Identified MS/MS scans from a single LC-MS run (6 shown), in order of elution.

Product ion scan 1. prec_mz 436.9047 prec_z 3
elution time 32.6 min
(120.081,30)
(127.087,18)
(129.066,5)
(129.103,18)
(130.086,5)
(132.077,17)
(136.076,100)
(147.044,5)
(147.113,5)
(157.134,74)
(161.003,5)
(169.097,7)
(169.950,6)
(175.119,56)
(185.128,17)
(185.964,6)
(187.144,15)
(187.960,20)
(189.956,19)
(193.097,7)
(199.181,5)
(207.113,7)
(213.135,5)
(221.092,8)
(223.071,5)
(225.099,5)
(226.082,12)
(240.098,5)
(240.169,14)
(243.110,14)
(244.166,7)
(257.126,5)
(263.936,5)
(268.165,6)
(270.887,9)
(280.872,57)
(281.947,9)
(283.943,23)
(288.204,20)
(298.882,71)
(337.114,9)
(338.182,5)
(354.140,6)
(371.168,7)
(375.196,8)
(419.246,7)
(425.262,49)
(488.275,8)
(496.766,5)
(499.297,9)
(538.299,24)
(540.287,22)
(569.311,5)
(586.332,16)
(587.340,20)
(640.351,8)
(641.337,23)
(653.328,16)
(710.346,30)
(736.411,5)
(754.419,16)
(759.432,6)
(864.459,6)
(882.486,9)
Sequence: ALNQQLTN(+0.98)HIR
Probability: 99%
Alternatives: none found
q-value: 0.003
Matched peaks:
(120.081,30) ?
(127.087,18) ?
(129.066,5) ?
(129.103,18) ?
(130.086,5) ?
(132.077,17) ?
(136.076,100) ?
(147.044,5) ?
(147.113,5) ?
(157.134,74) a2
(161.003,5) ?
(169.097,7) ?
(169.950,6) ?
(175.119,56) y1
(185.128,17) b2
(185.964,6) ?
(187.144,15) ?
(187.960,20) ?
(189.956,19) ?
(193.097,7) ?
(199.181,5) ?
(207.113,7) ?
(213.135,5) y3^2
(221.092,8) ?
(223.071,5) ?
(225.099,5) ?
(226.082,12) ?
(240.098,5) ?
(240.169,14) ?
(243.110,14) ?
(244.166,7) ?
(257.126,5) ?
(263.936,5) ?
(268.165,6) ?
(270.887,9) ?
(280.872,57) ?
(281.947,9) ?
(283.943,23) ?
(288.204,20) y2
(298.882,71) ?
(337.114,9) ?
(338.182,5) ?
(354.140,6) internal-TN(+0.98)H
(371.168,7) internal-NQQ
(375.196,8) ?
(419.246,7) ?
(425.262,49) y3
(488.275,8) ?
(496.766,5) y8-18^2
(499.297,9) ?
(538.299,24) ?
(540.287,22) y4
(569.311,5) ?
(586.332,16) ?
(587.340,20) ?
(640.351,8) ?
(641.337,23) y5
(653.328,16) ?
(710.346,30) ?
(736.411,5) y6-18
(754.419,16) y6
(759.432,6) ?
(864.459,6) y7-18
(882.486,9) y7

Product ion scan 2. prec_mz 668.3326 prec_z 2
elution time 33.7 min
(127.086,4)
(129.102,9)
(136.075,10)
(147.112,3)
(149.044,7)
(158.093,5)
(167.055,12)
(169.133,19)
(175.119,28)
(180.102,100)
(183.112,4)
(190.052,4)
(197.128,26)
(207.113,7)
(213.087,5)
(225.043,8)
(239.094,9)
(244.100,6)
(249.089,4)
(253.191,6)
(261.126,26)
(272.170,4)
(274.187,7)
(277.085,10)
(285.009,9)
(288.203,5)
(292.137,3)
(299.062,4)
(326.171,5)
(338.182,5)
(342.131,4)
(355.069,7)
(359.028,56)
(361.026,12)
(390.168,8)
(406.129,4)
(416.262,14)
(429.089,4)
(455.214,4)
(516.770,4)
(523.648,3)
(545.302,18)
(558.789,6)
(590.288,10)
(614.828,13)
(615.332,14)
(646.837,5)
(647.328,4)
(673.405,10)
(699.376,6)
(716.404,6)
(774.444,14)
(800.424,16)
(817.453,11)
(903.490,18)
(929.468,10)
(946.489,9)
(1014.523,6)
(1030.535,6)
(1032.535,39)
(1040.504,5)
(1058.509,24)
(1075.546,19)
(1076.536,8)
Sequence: LM(+15.99)EETK(+43.01)EQLR
Probability: 90%
Alternatives: none found
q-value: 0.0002
Matched peaks:
(127.086,4) ?
(129.102,9) ?
(136.075,10) ?
(147.112,3) ?
(149.044,7) ?
(158.093,5) y1-17
(167.055,12) ?
(169.133,19) ?
(175.119,28) y1
(180.102,100) ?
(183.112,4) ?
(190.052,4) ?
(197.128,26) b2-64
(207.113,7) ?
(213.087,5) ?
(225.043,8) ?
(239.094,9) ?
(244.100,6) ?
(249.089,4) ?
(253.191,6) ?
(261.126,26) b2
(272.170,4) ?
(274.187,7) ?
(277.085,10) ?
(285.009,9) ?
(288.203,5) y2
(292.137,3) ?
(299.062,4) ?
(326.171,5) b3-64
(338.182,5) ?
(342.131,4) ?
(355.069,7) ?
(359.028,56) ?
(361.026,12) ?
(390.168,8) b3
(406.129,4) internal-M(+15.99)EE
(416.262,14) y3
(429.089,4) ?
(455.214,4) b4-64
(516.770,4) ?
(523.648,3) ?
(545.302,18) y4
(558.789,6) ?
(590.288,10) ?
(614.828,13) ?
(615.332,14) ?
(646.837,5) ?
(647.328,4) ?
(673.405,10) ?
(699.376,6) y5-17
(716.404,6) y5
(774.444,14) ?
(800.424,16) y6-17
(817.453,11) y6
(903.490,18) ?
(929.468,10) y7-17
(946.489,9) y7
(1014.523,6) ?
(1030.535,6) ?
(1032.535,39) ?
(1040.504,5) ?
(1058.509,24) y8-17
(1075.546,19) y8
(1076.536,8) ?

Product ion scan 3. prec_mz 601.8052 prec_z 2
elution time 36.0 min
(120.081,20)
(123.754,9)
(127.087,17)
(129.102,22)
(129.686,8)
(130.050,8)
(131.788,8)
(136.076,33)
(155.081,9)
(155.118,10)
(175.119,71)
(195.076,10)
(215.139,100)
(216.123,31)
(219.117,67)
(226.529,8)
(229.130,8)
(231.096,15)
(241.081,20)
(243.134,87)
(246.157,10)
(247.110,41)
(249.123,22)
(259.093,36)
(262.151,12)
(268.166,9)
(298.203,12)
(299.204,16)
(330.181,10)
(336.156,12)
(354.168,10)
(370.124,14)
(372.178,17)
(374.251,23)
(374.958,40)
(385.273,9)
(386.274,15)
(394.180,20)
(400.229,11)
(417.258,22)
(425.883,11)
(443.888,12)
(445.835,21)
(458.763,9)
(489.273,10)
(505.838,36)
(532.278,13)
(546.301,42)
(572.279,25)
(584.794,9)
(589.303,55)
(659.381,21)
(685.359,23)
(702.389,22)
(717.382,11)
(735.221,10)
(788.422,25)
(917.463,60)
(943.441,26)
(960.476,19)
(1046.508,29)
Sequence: IEEELGDK(+43.01)AR
Probability: 90%
Alternatives: none found
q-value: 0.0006
Matched peaks:
(120.081,20) ?
(123.754,9) ?
(127.087,17) ?
(129.102,22) ?
(129.686,8) ?
(130.050,8) ?
(131.788,8) ?
(136.076,33) ?
(155.081,9) ?
(155.118,10) ?
(175.119,71) y1
(195.076,10) ?
(215.139,100) a2
(216.123,31) ?
(219.117,67) ?
(226.529,8) ?
(229.130,8) y2-17
(231.096,15) ?
(241.081,20) ?
(243.134,87) b2
(246.157,10) y2
(247.110,41) ?
(249.123,22) ?
(259.093,36) ?
(262.151,12) ?
(268.166,9) ?
(298.203,12) ?
(299.204,16) ?
(330.181,10) ?
(336.156,12) ?
(354.168,10) b3-18
(370.124,14) ?
(372.178,17) b3
(374.251,23) ?
(374.958,40) ?
(385.273,9) ?
(386.274,15) ?
(394.180,20) ?
(400.229,11) y3-17
(417.258,22) y3
(425.883,11) ?
(443.888,12) ?
(445.835,21) ?
(458.763,9) ?
(489.273,10) ?
(505.838,36) ?
(532.278,13) y4
(546.301,42) ?
(572.279,25) y5-17
(584.794,9) ?
(589.303,55) y5
(659.381,21) ?
(685.359,23) y6-17
(702.389,22) y6
(717.382,11) ?
(735.221,10) ?
(788.422,25) ?
(917.463,60) ?
(943.441,26) y8-17
(960.476,19) y8
(1046.508,29) ?

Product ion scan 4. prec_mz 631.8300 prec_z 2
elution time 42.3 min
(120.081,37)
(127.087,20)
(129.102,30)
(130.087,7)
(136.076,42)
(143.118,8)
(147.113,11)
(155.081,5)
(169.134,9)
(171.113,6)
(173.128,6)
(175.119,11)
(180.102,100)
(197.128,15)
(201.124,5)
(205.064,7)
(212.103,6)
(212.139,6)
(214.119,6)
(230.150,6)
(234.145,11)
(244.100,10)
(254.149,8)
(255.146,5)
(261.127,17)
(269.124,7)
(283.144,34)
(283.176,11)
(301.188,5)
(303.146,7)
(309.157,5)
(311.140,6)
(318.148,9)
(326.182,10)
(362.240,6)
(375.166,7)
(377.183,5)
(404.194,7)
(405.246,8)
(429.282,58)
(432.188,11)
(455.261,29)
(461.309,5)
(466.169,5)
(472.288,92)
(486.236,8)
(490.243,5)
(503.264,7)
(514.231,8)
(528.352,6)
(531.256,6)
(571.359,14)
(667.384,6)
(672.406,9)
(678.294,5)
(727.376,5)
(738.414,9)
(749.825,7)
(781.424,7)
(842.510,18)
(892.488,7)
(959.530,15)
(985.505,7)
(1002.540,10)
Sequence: IM(+15.99)GPNYVPGK(+43.01)K
Probability: 90%
Alternatives: none found
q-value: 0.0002
Matched peaks:
(120.081,37) ?
(127.087,20) ?
(129.102,30) y1-18
(130.087,7) y1-17
(136.076,42) Y immonium
(143.118,8) ?
(147.113,11) y1
(155.081,5) ?
(169.134,9) ?
(171.113,6) ?
(173.128,6) ?
(175.119,11) ?
(180.102,100) ?
(197.128,15) b2-64
(201.124,5) ?
(205.064,7) ?
(212.103,6) ?
(212.139,6) ?
(214.119,6) ?
(230.150,6) ?
(234.145,11) ?
(244.100,10) ?
(254.149,8) b3-64
(255.146,5) ?
(261.127,17) b2
(269.124,7) internal-GPN
(283.144,34) ?
(283.176,11) ?
(301.188,5) y2-17
(303.146,7) ?
(309.157,5) ?
(311.140,6) ?
(318.148,9) b3
(326.182,10) internal-PGK(+43.01)
(362.240,6) ?
(375.166,7) internal-PNY
(377.183,5) internal-NYV
(404.194,7) ?
(405.246,8) ?
(429.282,58) ?
(432.188,11) internal-GPNY
(455.261,29) y4-17
(461.309,5) ?
(466.169,5) ?
(472.288,92) y4
(486.236,8) ?
(490.243,5) ?
(503.264,7) ?
(514.231,8) ?
(528.352,6) ?
(531.256,6) ?
(571.359,14) y5
(667.384,6) ?
(672.406,9) ?
(678.294,5) ?
(727.376,5) b7-64
(738.414,9) ?
(749.825,7) ?
(781.424,7) ?
(842.510,18) ?
(892.488,7) ?
(959.530,15) ?
(985.505,7) y9-17
(1002.540,10) y9

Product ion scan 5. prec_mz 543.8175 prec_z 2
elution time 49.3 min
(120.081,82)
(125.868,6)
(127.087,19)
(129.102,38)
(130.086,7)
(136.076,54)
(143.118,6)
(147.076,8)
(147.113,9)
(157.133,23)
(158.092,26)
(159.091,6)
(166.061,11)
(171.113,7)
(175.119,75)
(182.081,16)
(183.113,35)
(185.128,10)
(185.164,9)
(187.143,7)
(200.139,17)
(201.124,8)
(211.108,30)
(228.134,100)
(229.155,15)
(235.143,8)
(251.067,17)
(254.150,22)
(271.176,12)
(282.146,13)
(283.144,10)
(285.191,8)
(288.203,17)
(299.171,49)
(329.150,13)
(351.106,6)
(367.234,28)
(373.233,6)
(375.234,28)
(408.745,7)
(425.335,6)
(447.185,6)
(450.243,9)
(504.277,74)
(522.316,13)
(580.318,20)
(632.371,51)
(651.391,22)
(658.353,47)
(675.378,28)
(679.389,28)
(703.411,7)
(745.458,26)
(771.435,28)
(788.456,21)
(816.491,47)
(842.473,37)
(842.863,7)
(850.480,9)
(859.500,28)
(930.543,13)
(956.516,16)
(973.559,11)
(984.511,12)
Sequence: LNALK(+43.01)ESLR
Probability: 90%
Alternatives: none found
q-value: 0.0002
Matched peaks:
(120.081,82) ?
(125.868,6) ?
(127.087,19) ?
(129.102,38) ?
(130.086,7) ?
(136.076,54) ?
(143.118,6) ?
(147.076,8) ?
(147.113,9) ?
(157.133,23) internal-AL-28
(158.092,26) y1-17
(159.091,6) ?
(166.061,11) ?
(171.113,7) ?
(175.119,75) y1
(182.081,16) ?
(183.113,35) internal-SL-18
(185.128,10) internal-AL
(185.164,9) ?
(187.143,7) ?
(200.139,17) a2
(201.124,8) internal-SL
(211.108,30) b2-17
(228.134,100) b2
(229.155,15) ?
(235.143,8) ?
(251.067,17) ?
(254.150,22) ?
(271.176,12) a3
(282.146,13) b3-17
(283.144,10) ?
(285.191,8) internal-LK(+43.01)
(288.203,17) y2
(299.171,49) b3
(329.150,13) ?
(351.106,6) ?
(367.234,28) ?
(373.233,6) ?
(375.234,28) y3
(408.745,7) ?
(425.335,6) ?
(447.185,6) ?
(450.243,9) ?
(504.277,74) y4
(522.316,13) ?
(580.318,20) ?
(632.371,51) ?
(651.391,22) ?
(658.353,47) y5-17
(675.378,28) y5
(679.389,28) ?
(703.411,7) ?
(745.458,26) ?
(771.435,28) y6-17
(788.456,21) y6
(816.491,47) ?
(842.473,37) y7-17
(842.863,7) ?
(850.480,9) ?
(859.500,28) y7
(930.543,13) ?
(956.516,16) y8-17
(973.559,11) ?
(984.511,12) ?

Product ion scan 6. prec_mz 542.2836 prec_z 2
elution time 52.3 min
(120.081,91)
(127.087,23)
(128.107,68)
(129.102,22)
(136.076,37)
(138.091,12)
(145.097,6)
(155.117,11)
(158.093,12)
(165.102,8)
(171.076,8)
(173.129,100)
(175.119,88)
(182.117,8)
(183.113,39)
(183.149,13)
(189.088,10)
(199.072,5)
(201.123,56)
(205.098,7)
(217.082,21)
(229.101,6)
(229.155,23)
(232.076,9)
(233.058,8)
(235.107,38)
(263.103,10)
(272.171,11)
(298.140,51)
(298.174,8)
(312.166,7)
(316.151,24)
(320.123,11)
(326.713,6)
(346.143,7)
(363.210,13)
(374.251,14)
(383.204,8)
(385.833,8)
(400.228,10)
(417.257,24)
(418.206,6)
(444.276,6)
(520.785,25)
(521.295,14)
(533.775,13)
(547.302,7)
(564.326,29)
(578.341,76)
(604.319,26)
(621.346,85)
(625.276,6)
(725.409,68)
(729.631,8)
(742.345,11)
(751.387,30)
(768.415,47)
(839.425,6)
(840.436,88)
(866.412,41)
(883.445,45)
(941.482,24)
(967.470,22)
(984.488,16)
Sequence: VTDFGFAK(+43.01)R
Probability: 90%
Alternatives: none found
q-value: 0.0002
Matched peaks:
(120.081,91) F immonium
(127.087,23) ?
(128.107,68) ?
(129.102,22) ?
(136.076,37) ?
(138.091,12) ?
(145.097,6) ?
(155.117,11) ?
(158.093,12) y1-17
(165.102,8) ?
(171.076,8) ?
(173.129,100) a2
(175.119,88) y1
(182.117,8) ?
(183.113,39) b2-18
(183.149,13) ?
(189.088,10) internal-TD-28
(199.072,5) internal-TD-18
(201.123,56) b2
(205.098,7) internal-FG
(217.082,21) internal-TD
(229.101,6) ?
(229.155,23) ?
(232.076,9) ?
(233.058,8) ?
(235.107,38) internal-DF-28
(263.103,10) internal-DF
(272.171,11) ?
(298.140,51) b3-18
(298.174,8) ?
(312.166,7) ?
(316.151,24) b3
(320.123,11) internal-DFG
(326.713,6) ?
(346.143,7) ?
(363.210,13) ?
(374.251,14) ?
(383.204,8) ?
(385.833,8) ?
(400.228,10) y3-17
(417.257,24) y3
(418.206,6) ?
(444.276,6) ?
(520.785,25) ?
(521.295,14) ?
(533.775,13) parent-17^2
(547.302,7) y4-17
(564.326,29) y4
(578.341,76) ?
(604.319,26) y5-17
(621.346,85) y5
(625.276,6) ?
(725.409,68) ?
(729.631,8) ?
(742.345,11) ?
(751.387,30) y6-17
(768.415,47) y6
(839.425,6) ?
(840.436,88) ?
(866.412,41) y7-17
(883.445,45) y7
(941.482,24) ?
(967.470,22) y8-17
(984.488,16) y8

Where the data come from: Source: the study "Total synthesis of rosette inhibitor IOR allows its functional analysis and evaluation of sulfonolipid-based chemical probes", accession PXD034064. Photoaffinity probe (7.5 µM) labelling with UV crosslinking, then click chemistry to biotin-TAMRA. Streptavidin enrichment with on-bead trypsin/Lys-C digestion, or in-gel digestion. Nano-LC on a 50 cm C18 column, DDA on Q Exactive Plus/HF. The proteins were cleaved with trypsin.